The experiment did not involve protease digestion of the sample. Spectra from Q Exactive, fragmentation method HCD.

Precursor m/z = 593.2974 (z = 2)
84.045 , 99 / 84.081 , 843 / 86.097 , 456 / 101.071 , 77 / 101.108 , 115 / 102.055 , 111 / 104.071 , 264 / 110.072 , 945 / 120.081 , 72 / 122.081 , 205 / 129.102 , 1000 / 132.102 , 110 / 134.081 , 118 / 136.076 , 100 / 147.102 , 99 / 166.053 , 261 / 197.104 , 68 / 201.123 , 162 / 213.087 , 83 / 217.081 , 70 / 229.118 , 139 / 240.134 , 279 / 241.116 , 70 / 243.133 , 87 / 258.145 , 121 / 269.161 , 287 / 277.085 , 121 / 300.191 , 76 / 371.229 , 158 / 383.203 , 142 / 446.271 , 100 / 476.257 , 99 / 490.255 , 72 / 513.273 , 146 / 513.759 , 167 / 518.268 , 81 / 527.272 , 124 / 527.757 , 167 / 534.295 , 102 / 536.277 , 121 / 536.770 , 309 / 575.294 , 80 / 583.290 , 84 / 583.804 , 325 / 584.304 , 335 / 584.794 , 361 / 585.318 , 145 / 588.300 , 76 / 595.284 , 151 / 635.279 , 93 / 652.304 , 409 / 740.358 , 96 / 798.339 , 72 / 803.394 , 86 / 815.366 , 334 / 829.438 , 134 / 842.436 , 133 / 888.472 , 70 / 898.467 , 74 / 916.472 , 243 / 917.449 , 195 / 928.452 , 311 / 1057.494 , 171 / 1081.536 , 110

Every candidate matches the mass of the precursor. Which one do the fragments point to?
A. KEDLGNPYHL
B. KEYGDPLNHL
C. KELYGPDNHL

(C)

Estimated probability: 99%
Fragment annotation:
| m/z | ion |
|---|---|
| 110.072 | immonium H |
| 84.081 | immonium K-NH3 |
| 86.097 | immonium L/I |
| 652.304 | y(6)+ |
| 815.366 | y(7)+ |
| 928.452 | y(8)+ |
| 269.161 | y(2)+ |
| 240.134 | b(2)-H2O+ |
| 1057.494 | y(9)+ |
| 371.229 | b(3)+ |
| 595.284 | y(5)+ |
| 383.203 | y(3)+ |
| 258.145 | b(2)+ |
| 101.108 | a(1)+ |
| 102.055 | immonium E |
| 132.102 | y(1)+ |
| 534.295 | b(4)+ |
| 136.076 | immonium Y |
| 84.045 | immonium E-H2O |
| 635.279 | y(6)-NH3+ |
| 243.133 | internal-EL |
| 803.394 | b(7)+ |
| 213.087 | internal-PD |
| 798.339 | y(7)-NH3+ |
| 241.116 | b(2)-NH3+ |